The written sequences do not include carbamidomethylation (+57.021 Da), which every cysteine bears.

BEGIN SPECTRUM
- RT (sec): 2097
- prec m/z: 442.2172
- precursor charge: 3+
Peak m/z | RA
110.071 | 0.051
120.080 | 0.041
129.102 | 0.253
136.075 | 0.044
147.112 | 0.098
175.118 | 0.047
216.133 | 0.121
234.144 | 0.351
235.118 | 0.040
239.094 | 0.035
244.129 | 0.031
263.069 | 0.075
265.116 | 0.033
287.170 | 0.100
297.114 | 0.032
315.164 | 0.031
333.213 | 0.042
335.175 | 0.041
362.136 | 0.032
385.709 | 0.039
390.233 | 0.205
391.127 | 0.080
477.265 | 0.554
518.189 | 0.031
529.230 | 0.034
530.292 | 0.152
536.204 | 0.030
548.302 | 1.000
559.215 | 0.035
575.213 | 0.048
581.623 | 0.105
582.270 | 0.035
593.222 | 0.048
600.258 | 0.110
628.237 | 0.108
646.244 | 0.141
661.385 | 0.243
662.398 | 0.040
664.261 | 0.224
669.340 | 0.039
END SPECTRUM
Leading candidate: SSVM(ox)DGAIASGVSK - 0.99
Elemental formula: C53H93N15O22S; Mass error: -3.2 ppm; Backbone bonds with an ion: 9 of 13; Taxon: Homo sapiens; Residues the ladder does not order: S1-D5
Explained peaks:
  147.112 y1
  234.144 y2
  333.213 y3
  390.233 y4
  477.265 y5
  548.302 y6
  661.385 y7
  536.204 b5
  593.222 b6
  664.261 b7
  129.102 y1-H2O
  216.133 y2-H2O
  530.292 y6-H2O
  518.189 b5-H2O
  575.213 b6-H2O
  600.258 b7-CH4SO
  646.244 b7-H2O
  244.129 int SGV
  263.069 int M(ox)D
  315.164 int ASGV
  362.136 int VM(ox)D
  391.127 int M(ox)DGA

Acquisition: Sample species: Homo sapiens. Protease used: trypsin. Frag. method: HCD.